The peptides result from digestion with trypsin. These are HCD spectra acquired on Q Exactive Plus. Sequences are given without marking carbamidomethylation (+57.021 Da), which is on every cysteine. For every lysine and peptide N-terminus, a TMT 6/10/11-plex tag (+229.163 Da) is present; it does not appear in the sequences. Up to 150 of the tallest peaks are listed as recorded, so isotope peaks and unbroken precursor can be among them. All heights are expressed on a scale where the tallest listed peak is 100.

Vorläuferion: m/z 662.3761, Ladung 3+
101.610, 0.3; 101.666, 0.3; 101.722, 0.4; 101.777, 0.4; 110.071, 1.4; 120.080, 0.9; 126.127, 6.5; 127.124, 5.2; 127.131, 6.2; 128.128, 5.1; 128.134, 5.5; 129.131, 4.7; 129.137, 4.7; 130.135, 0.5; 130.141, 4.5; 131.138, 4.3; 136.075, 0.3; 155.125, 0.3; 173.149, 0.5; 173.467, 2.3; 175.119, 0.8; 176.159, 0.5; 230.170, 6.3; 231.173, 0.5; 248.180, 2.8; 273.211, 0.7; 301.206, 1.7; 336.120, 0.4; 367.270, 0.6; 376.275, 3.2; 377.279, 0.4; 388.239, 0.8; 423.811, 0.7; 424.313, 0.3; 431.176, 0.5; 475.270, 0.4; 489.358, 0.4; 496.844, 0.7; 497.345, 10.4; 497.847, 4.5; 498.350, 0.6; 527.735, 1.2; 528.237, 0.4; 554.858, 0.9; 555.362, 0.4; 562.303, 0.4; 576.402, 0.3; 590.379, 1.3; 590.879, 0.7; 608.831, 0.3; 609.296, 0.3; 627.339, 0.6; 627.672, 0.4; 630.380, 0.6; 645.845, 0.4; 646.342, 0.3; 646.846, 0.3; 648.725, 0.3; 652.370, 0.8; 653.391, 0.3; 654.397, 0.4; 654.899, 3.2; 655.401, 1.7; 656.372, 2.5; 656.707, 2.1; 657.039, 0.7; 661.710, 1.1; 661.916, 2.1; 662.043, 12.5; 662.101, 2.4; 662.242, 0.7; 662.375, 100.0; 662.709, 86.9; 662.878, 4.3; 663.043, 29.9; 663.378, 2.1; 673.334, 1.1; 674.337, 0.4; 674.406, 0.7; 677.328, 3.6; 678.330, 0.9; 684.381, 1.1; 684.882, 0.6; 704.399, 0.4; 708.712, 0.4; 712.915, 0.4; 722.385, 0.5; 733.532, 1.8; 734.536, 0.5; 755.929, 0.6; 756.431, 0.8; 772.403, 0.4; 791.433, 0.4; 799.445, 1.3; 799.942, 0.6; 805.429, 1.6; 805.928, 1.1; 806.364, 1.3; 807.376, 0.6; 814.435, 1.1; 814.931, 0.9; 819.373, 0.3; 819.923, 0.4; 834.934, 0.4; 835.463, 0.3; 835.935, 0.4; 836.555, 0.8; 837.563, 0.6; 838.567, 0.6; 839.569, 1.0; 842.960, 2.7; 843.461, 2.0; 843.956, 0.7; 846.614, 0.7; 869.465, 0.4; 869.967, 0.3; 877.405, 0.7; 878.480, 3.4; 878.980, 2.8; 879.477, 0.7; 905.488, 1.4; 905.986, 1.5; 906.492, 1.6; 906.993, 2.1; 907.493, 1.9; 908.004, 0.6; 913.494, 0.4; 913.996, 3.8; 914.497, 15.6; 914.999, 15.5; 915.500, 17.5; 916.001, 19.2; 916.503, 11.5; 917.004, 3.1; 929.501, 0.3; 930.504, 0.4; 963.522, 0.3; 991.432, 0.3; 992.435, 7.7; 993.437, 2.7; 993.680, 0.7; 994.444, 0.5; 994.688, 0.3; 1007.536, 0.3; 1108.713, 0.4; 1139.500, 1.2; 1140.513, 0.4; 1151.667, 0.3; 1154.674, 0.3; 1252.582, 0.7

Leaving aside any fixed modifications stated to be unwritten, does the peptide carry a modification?
No, none.

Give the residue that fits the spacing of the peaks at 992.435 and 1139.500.
The two peaks differ by 147.065; this matches phenylalanine (F), residue mass 147.068.

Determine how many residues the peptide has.
Residues: 12.

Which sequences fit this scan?
ASSSDEADFIKK (99%)

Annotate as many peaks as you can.
120.080 [F immonium], 126.127 [tag reporter], 127.124 [tag reporter], 127.131 [tag reporter], 128.128 [tag reporter], 128.134 [tag reporter], 129.131 [tag reporter], 129.137 [tag reporter], 130.135 [tag reporter], 130.141 [tag reporter], 131.138 [tag reporter], 230.170 [tag ion], 231.173 [tag ion isotope], 273.211 [a_1], 301.206 [b_1], 367.270 [y_2 2+], 376.275 [y_1], 377.279 [y_1 isotope], 388.239 [b_2], 423.811 [y_3 2+], 424.313 [y_3 2+ isotope], 475.270 [b_3], 497.345 [y_4 2+], 497.847 [y_4 2+ isotope], 498.350 [y_4 2+ 2nd isotope], 554.858 [y_5 2+], 555.362 [y_5 2+ isotope], 562.303 [b_4], 590.379 [y_6 2+], 590.879 [y_6 2+ isotope], 654.899 [y_7 2+], 655.401 [y_7 2+ isotope], 656.372 [precursor-H2O 3+], 656.707 [precursor-H2O 3+ isotope], 657.039 [precursor-H2O 3+ 2nd isotope], 662.375 [precursor 3+], 662.709 [precursor 3+ isotope], 663.043 [precursor 3+ 2nd isotope], 663.378 [precursor 3+ 3rd isotope], 677.328 [b_5], 678.330 [b_5 isotope], 733.532 [y_2], 734.536 [y_2 isotope], 755.929 [y_9 2+], 756.431 [y_9 2+ isotope], 799.445 [y_10 2+], 799.942 [y_10 2+ isotope], 805.429 [b_11 2+], 805.928 [b_11 2+ isotope], 806.364 [b_6], 842.960 [y_11 2+], 843.461 [y_11 2+ isotope], 843.956 [y_11 2+ 2nd isotope], 846.614 [y_3], 877.405 [b_7], 992.435 [b_8], 993.437 [b_8 isotope], 993.680 [y_4], 994.444 [b_8 2nd isotope], 994.688 [y_4 isotope], 1108.713 [y_5], 1139.500 [b_9], 1140.513 [b_9 isotope], 1252.582 [b_10]

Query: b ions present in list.
b1, b2, b3, b4, b5, b6, b7, b8, b9, b10 and b11.

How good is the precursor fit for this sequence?
The expected m/z is 662.3768, making the error -1.0 ppm.

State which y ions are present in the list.
y1, y2, y3, y4, y5, y6, y7, y9, y10 and y11.

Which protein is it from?
ATP synthase subunit K, mitochondrial (CTHT_0036790, G0S7L8, Chaetomium thermophilum), residues 47 to 58.